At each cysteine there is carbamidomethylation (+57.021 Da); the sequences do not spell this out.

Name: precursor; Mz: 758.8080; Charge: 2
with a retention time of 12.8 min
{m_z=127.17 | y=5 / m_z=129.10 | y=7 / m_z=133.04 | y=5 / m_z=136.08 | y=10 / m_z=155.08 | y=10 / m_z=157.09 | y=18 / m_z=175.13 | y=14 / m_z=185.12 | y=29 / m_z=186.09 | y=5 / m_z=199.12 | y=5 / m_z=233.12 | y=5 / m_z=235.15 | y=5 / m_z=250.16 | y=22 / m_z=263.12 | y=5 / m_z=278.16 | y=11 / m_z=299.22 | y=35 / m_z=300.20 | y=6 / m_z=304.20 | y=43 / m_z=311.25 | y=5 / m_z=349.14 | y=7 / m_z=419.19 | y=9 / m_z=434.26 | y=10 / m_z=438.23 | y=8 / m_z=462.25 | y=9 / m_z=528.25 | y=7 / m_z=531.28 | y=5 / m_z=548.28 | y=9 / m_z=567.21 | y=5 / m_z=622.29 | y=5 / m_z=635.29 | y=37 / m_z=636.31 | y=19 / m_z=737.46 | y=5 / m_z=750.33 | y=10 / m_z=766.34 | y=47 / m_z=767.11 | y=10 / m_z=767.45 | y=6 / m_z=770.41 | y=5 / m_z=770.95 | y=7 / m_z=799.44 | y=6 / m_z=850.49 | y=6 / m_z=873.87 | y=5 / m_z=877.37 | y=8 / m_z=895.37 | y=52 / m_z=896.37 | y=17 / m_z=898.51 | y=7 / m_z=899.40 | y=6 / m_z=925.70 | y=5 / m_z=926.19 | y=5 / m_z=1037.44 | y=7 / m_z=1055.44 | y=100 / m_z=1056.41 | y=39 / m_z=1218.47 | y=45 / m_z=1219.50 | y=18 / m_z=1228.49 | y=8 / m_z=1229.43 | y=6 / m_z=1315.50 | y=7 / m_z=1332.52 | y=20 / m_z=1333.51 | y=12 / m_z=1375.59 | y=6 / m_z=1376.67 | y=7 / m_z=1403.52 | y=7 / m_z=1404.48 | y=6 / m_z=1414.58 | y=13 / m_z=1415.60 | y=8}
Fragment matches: 1055.44: y8, 895.37: y7, 766.34: y6, 1218.47: y9, 304.20: y2, 1056.41: y8 M+1, 635.29: y5, 299.22: b3, 185.12: b2, 1332.52: y10, 636.31: y5 M+1, 157.09: y1-H2O or a2, 1219.50: y9 M+1, 896.37: y7 M+1, 175.13: y1, 1333.51: y10 M+1, 136.08: Imm-Y, 434.26: a4, 419.19: y3, 462.25: b4, 548.28: y4, 877.37: y7-H2O, 1403.52: y11, 1037.44: y8-H2O, 1315.50: y10-NH3, 528.25: y8++, 1404.48: y11 M+1, 531.28: y4-NH3, 622.29: b5
Best hit: LANYCEMSEDER
Estimated confidence: almost certain, 99%
Elemental formula: C60H93N17O25S2
Error: +2.9 ppm
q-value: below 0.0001
Protein match: Periplasmic ligand-binding sensor protein (Nmar_0363, A9A475)
Protein positions: 123-134
Protein's organism: Nitrosopumilus maritimus
Observed mass: 1515.601 Da
Order not fixed by the main ion series: none

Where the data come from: Organism(s): Nitrosopumilus maritimus SCM1. Sample conditions: strain: SCM1; material: whole cells; medium: trace metal clean medium with 1 mM ammonia. Digestion of the proteins employed trypsin. Instrument: Orbitrap Fusion. Fragment m/z values are accurate only to about 0.5.